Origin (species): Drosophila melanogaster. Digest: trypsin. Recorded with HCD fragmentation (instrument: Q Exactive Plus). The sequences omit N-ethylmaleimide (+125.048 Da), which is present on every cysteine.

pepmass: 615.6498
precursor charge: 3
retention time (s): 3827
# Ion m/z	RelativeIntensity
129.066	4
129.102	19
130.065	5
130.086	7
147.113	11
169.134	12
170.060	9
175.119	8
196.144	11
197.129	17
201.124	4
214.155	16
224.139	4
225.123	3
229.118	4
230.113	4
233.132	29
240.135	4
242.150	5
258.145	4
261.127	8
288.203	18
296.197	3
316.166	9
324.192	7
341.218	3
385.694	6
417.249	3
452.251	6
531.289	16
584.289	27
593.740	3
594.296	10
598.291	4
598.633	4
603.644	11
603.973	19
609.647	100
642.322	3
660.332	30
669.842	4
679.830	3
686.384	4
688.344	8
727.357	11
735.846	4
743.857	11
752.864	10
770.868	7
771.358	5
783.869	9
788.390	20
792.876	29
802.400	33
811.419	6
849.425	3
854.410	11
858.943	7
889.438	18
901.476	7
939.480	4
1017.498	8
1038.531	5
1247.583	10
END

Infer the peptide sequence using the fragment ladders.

The neutral mass of the precursor (m/z 615.6498, 3+) is 1843.928 Da.

From a start of water plus a proton (19.018), the y ions read from the C-terminal end:
y1 175.119: +156.101 = R
y2 288.203: +113.084 = L/I
y3 417.249: +129.046 = E
y4 531.289: +114.040 = N
y5 660.332: +129.043 = E
y6 788.390: +128.058 = Q
y7 889.438: +101.048 = T
y8 1017.498: +128.060 = Q
y10 1247.583: +230.085 = maybe E + T; order not shown
Gap between the last y ion and the whole peptide (MH+): 597.35 = a stretch of undetermined residues

b ladder from the N-terminus, baseline proton = 1.007:
b2 242.150: +241.143 = maybe L/I + Q; order not shown
b3 341.218: +99.068 = V

Across the two ladders, b 341.218 to the complement of y 1247.583: 257.14 = maybe E + K, or R + T; order not shown

From these steps alone: {241.143}V{257.14}{230.085}QTQENELR. L stands for leucine or isoleucine, which have the same mass.

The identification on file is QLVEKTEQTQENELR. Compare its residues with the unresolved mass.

Gap 241.143 -> QL (241.143)
Gap 257.14 -> EK (257.138)
Gap 230.085 -> TE (230.090)
Its calculated mass is 1843.928 Da, and the precursor gives 1843.928.

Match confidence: 99%
Labelled peaks: {"175.119": "y1+", "288.203": "y2+", "417.249": "y3+", "531.289": "y4+", "660.332": "y5+", "788.390": "y6+", "889.438": "y7+", "1017.498": "y8+", "1247.583": "y10+", "688.344": "y11++", "752.864": "y12++", "802.400": "y13++", "858.943": "y14++", "242.150": "b2+", "341.218": "b3+", "642.322": "y5-H2O+", "771.358": "y6-NH3+", "385.694": "y6-H2O++", "679.830": "y11-NH3++", "743.857": "y12-H2O++", "224.139": "b2-H2O+", "225.123": "b2-NH3+", "324.192": "b3-NH3+", "452.251": "b4-H2O+", "811.419": "b7-NH3+", "939.480": "b8-NH3+", "770.868": "b13-NH3++", "214.155": "a2+", "609.647": "precursor-H2O+++", "201.124": "int. VE-CO", "229.118": "int. VE", "230.113": "int. QT", "240.135": "int. EK-H2O", "258.145": "int. EK"}